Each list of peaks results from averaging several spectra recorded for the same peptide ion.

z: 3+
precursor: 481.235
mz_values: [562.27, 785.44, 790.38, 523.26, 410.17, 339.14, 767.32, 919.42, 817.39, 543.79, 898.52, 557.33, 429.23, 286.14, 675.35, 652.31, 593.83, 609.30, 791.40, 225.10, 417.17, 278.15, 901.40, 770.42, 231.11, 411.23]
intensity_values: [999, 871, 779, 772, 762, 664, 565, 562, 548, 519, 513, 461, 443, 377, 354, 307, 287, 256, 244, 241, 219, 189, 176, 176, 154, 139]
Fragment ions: 278.15 is y2 +MK; 562.27 is y4 +FH; 675.35 is y5 +I; 790.38 is y6 +D; 919.42 is y7 +E; 609.30 is y10²⁺ +NAI; 225.10 is b2 +SH; 339.14 is b3 +N; 410.17 is b4 +A; 523.26 is b5 +I; 652.31 is b6 +E; 767.32 is b7 +D; 901.40 is y7-H2O; 791.40 is y6 isotope
Candidates, best first:
1. SHNAIEDIFHMK: 99%
Mods: none
Chemical formula: C63H96N18O19S
Matched intensity: 59%
Organism: Zea mays
Stretches of unproven order: S1-H2, F9-H10, M11-K12

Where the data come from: The sample was obtained from Zea mays. The method of fragmentation was CID.